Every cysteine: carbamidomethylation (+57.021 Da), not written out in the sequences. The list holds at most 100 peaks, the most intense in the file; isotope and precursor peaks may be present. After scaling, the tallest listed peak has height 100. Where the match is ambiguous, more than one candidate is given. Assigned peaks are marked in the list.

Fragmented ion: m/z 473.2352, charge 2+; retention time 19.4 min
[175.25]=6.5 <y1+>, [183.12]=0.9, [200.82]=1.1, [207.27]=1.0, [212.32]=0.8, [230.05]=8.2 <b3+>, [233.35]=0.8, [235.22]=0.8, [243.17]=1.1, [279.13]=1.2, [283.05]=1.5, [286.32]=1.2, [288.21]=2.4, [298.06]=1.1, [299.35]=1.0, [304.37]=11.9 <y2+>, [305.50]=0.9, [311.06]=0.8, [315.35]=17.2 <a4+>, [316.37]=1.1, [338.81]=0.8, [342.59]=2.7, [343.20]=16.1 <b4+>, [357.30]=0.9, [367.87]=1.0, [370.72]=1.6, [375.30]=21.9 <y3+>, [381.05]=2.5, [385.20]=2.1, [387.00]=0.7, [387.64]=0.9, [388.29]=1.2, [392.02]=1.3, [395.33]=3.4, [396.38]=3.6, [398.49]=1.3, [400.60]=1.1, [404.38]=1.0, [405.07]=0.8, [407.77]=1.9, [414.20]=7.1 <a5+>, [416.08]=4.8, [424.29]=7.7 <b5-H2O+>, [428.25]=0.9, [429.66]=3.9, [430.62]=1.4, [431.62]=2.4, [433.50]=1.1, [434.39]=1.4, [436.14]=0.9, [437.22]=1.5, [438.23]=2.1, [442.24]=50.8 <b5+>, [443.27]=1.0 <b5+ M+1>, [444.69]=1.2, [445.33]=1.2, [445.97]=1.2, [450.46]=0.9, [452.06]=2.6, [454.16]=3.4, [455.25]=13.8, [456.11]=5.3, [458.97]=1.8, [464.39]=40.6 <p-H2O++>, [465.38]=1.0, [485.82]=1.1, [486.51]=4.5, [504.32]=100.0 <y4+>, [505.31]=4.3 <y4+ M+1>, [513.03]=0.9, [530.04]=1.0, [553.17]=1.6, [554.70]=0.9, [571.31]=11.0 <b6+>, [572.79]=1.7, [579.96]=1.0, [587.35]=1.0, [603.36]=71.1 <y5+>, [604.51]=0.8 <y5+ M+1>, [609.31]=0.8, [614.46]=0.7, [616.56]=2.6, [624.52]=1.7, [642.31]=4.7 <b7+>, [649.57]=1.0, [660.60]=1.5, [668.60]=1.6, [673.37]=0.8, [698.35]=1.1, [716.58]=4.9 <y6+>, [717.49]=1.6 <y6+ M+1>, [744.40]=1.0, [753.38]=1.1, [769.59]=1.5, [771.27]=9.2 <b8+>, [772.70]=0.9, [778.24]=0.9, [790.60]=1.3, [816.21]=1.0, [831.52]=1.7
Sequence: GGDLVEAER (0.99)
Chemical formula: C38H64N12O16 | Error: -0.5 ppm | Share of listed intensity explained: 75% | Backbone bonds with an ion: 6 of 8 | Precursor neutral mass: 944.456 Da | Residues whose order the peaks leave open: G1-D3

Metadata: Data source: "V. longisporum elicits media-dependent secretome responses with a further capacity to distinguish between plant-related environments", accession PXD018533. Sample: Verticillium longisporum. For digestion, trypsin was used. The instrument was LTQ Orbitrap Velos, and the fragmentation method was CID. Fragment tolerance: 0.5 m/z.